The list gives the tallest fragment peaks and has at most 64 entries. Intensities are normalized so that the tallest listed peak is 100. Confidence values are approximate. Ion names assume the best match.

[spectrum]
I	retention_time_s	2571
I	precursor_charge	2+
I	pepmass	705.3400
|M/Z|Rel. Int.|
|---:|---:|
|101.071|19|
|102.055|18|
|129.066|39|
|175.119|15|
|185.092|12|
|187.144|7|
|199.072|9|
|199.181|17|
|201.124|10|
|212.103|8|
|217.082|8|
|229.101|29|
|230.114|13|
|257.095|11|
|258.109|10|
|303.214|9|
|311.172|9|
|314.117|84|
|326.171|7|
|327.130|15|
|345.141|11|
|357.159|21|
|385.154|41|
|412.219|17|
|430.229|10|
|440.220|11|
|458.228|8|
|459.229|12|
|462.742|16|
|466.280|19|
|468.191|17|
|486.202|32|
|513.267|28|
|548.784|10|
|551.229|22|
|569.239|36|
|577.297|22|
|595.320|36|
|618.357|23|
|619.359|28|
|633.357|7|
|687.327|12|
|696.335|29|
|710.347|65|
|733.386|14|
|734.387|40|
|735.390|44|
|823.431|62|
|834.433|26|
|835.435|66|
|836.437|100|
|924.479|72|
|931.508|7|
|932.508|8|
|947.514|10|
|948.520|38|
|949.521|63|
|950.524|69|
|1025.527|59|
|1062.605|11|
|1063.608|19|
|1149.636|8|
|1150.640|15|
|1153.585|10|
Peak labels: b3+ (314.12); y7+ (924.48); y5+ (710.35); y6+ (823.43); y8+ (1025.53); b4+ (385.15); internal GA (129.07); y4+ (595.32); b6-H2O+ (569.24); b5+ (486.20); a2+ (229.10); prec-H2O++ (696.34); y8++ (513.27); y10++ (577.30); a4+ (357.16); internal GA-CO (101.07); y3+ (466.28); Imm-E (102.06); y6++ (412.22); b5-H2O+ (468.19); y7++ (462.74); internal GAT (230.11); b2+ (257.10); y9++ (548.78); y10+ (1153.59); y2+ (303.21); internal GAT-H2O (212.10)
Peptide matches:
1. C[Pyro-carbamidomethyl]IGATTLDEYRK	75%
2. another sequence or form	25%
Neutral mass: 1408.665 Da

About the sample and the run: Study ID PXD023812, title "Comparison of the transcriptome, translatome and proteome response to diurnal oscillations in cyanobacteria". Taxonomy: Synechocystis sp. PCC 6803 substr. GT-I. Conditions of this sample: strain: PCC 6803 substrain GT-I; material: cells; medium: BG-11; setting: turbidostat photobioreactor, artificial day-night light regime, 7% CO2. The digest was prepared with trypsin. Measured on Q Exactive HF (HCD).